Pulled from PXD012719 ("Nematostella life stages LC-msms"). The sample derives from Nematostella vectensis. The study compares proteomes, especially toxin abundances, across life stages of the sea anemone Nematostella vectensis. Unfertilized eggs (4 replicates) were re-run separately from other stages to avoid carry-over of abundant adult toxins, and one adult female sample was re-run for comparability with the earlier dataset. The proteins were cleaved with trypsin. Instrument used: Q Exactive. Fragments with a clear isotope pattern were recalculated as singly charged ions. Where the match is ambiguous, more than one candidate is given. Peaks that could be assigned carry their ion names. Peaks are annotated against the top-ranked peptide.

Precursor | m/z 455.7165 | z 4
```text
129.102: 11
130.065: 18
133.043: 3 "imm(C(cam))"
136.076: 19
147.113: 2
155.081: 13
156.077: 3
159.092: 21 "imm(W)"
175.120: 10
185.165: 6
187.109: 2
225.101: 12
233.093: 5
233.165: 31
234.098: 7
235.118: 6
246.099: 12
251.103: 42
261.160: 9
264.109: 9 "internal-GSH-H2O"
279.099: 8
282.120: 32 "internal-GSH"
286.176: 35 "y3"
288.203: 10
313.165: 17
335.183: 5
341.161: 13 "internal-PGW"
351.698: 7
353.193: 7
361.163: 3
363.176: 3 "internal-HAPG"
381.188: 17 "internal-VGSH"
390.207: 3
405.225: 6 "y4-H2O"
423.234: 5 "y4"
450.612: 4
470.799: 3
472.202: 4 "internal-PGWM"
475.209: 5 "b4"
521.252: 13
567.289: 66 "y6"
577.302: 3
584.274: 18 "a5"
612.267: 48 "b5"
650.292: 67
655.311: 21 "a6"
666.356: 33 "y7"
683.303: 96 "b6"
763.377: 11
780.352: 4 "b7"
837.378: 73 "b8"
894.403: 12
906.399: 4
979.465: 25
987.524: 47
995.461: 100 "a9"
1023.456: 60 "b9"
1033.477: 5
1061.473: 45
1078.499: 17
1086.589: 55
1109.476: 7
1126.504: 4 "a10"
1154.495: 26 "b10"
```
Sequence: RC(+57.02)GTHAPGWMVGSHPGL (very high, 99%)
PTMs: carbamidomethylation on C2 | Molecular formula: C78H118N26O21S2 | Error: -2.0 ppm | Share of listed intensity explained: 55% | Cleavages seen: 10 of 16 | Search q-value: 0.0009 | Peptide ends: one end was not made by the enzyme | Stretches of unproven order: R1-T4, G12-S13, P15-L17